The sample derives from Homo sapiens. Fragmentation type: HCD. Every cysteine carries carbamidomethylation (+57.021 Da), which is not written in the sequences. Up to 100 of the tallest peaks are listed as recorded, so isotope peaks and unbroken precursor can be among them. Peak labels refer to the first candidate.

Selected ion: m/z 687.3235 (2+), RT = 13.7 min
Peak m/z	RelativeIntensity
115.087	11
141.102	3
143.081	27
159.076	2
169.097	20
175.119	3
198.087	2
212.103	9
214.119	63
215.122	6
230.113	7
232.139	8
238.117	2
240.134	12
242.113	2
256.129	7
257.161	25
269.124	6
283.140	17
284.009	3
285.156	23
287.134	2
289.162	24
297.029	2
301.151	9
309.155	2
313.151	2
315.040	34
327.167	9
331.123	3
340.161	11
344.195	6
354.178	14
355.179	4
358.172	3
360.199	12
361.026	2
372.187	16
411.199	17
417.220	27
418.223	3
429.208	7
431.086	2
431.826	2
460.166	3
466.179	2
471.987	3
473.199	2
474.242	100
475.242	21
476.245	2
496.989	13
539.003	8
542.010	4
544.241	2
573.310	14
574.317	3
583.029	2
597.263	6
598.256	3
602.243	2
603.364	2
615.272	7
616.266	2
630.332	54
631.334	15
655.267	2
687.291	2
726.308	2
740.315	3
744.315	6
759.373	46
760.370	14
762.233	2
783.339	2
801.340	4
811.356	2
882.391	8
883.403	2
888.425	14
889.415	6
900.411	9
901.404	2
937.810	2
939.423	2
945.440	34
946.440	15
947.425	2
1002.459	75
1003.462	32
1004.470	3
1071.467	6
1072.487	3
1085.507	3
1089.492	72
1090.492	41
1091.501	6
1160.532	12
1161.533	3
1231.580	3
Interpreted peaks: 175.119 -> y1 +R | 232.139 -> y2 +G | 289.162 -> y3 +G | 360.199 -> y4 +A | 417.220 -> y5 +G | 474.242 -> y6 +G | 573.310 -> y7 +V | 630.332 -> y8 +G | 759.373 -> y9 +E | 888.425 -> y10 +E | 945.440 -> y11 +G | 1002.459 -> y12 +G | 1089.492 -> y13 +S | 1160.532 -> y14 +A | 143.081 -> b2 +AA | 214.119 -> b3 +A | 285.156 -> b4 +A | 372.187 -> b5 +S | 429.208 -> b6 +G | 615.272 -> b8 +GE | 744.315 -> b9 +E | 801.340 -> b10 +G | 900.411 -> b11 +V | 354.178 -> b5-H2O | 411.199 -> b6-H2O | 597.263 -> b8-H2O | 726.308 -> b9-H2O | 882.391 -> b11-H2O | 939.423 -> b12-H2O | 115.087 -> a2 | 257.161 -> a4 | 344.195 -> a5 | 159.076 -> internal AS | 212.103 -> internal AAS-H2O | 230.113 -> internal AAS | 287.134 -> internal AASG | 301.151 -> internal AAAS | 331.123 -> internal SGGE | 215.122 -> b3 iso1 | 355.179 -> b5-H2O iso1 | 418.223 -> y5 iso1 | 475.242 -> y6 iso1 | 476.245 -> y6 iso2 | 574.317 -> y7 iso1 | 631.334 -> y8 iso1 | 760.370 -> y9 iso1 | 946.440 -> y11 iso1 | 1003.462 -> y12 iso1 | 1004.470 -> y12 iso2 | 1090.492 -> y13 iso1 | 1091.501 -> y13 iso2 | 1161.533 -> y14 iso1
ID: AAAASGGEEGVGGAGGR (confident, 99%)
Elemental formula: C53H88N20O23
Mass error: -0.5 ppm
Intensity explained: 80%
Bonds covered: 15 of 16
Organism: Homo sapiens
Precursor neutral mass: 1372.632 Da